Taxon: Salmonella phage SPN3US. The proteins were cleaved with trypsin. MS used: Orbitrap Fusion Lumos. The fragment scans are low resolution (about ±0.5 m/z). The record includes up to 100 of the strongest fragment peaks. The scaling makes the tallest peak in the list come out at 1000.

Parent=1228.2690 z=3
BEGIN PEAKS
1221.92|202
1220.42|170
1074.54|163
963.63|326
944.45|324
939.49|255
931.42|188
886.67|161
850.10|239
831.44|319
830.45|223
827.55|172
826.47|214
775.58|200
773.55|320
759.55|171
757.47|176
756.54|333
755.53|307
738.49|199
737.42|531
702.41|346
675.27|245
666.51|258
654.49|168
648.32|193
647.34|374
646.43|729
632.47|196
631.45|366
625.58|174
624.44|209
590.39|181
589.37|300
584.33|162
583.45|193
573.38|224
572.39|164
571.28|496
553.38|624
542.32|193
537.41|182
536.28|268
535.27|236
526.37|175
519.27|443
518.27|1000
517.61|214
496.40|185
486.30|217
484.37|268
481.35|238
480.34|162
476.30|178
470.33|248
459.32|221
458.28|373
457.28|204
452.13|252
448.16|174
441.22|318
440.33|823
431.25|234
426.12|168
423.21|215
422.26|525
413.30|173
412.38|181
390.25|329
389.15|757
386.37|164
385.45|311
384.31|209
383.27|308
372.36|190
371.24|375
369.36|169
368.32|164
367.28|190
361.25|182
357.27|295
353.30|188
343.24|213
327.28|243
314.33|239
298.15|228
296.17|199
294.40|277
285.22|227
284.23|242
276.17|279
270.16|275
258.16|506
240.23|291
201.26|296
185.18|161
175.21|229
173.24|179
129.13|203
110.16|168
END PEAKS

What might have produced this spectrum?
TSSLSILAIAGVEPYQEKPGEEYM[+15.9949]NEAQLSHFK, 99%

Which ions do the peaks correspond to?
431.25	y_3
518.27	y_4
631.45	y_5
759.55	y_6
830.45	y_7
1220.42	y_10
850.10	y_14^2
389.15	b_4
476.30	b_5
589.37	b_6
702.41	b_7
773.55	b_8
886.67	b_9
944.45	b_18^2
129.13	y_1-H2O
258.16	b_3-H2O
371.24	b_4-H2O
458.28	b_5-H2O
571.28	b_6-H2O
755.53	b_8-H2O
939.49	b_10-H2O
276.17	b_3 or y_2-H2O
110.16	immonium H
519.27	y_4 M+1
572.39	b_6-H2O M+1
632.47	y_5 M+1

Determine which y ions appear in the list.
y3, y4, y5, y6, y7, y10 and y14.

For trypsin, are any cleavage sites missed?
No site was missed.

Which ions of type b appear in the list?
b4, b5, b6, b7, b8, b9 and b18.